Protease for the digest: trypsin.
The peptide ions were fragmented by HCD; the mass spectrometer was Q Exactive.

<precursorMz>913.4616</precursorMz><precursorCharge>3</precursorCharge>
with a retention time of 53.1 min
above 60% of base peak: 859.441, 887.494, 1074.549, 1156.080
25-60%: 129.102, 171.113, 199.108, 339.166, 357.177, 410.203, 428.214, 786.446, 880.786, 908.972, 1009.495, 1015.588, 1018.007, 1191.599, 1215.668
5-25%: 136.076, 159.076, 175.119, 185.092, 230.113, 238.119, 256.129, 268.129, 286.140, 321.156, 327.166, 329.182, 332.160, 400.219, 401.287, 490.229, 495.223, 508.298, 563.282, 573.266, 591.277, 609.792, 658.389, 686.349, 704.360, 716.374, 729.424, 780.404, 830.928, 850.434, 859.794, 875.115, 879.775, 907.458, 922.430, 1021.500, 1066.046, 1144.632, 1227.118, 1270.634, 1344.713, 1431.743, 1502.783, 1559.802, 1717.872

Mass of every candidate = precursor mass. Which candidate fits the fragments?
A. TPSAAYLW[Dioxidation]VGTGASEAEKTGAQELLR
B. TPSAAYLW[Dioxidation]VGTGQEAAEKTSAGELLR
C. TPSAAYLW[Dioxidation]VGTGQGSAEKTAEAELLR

A

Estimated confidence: high
Peak labels: 136.076 immonium Y, 159.076 internal SA, 171.113 a2, 175.119 y1, 185.092 internal PS, 199.108 b2, 230.113 internal SAA, 238.119 internal PSA-H2O, 256.129 internal PSA, 268.129 b3-H2O, 286.140 b3, 327.166 internal PSAA, 329.182 a4, 332.160 internal LW[Dioxidation], 339.166 b4-H2O, 357.177 b4, 400.219 a5, 401.287 y3, 410.203 b5-H2O, 428.214 b5, 490.229 internal PSAAY, 495.223 internal YLW[Dioxidation], 508.298 y9^2, 563.282 a6, 573.266 b6-H2O, 591.277 b6, 658.389 y5, 686.349 b7-H2O, 704.360 b7, 716.374 y13^2, 729.424 y6, 780.404 y15^2, 786.446 y7, 830.928 y16^2, 850.434 y17-H2O^2, 859.441 y17^2, 879.775 y25^3, 887.494 y8, 907.458 prec-H2O^3, 908.972 y18^2, 922.430 b8, 1009.495 y19-NH3^2, 1015.588 y9, 1018.007 y19^2, 1021.500 b9, 1066.046 y20-NH3^2, 1074.549 y20^2, 1144.632 y10, 1156.080 y21^2, 1191.599 y22^2, 1215.668 y11, 1227.118 y23^2, 1270.634 y24^2, 1344.713 y12, 1431.743 y13, 1502.783 y14, 1559.802 y15, 1717.872 y17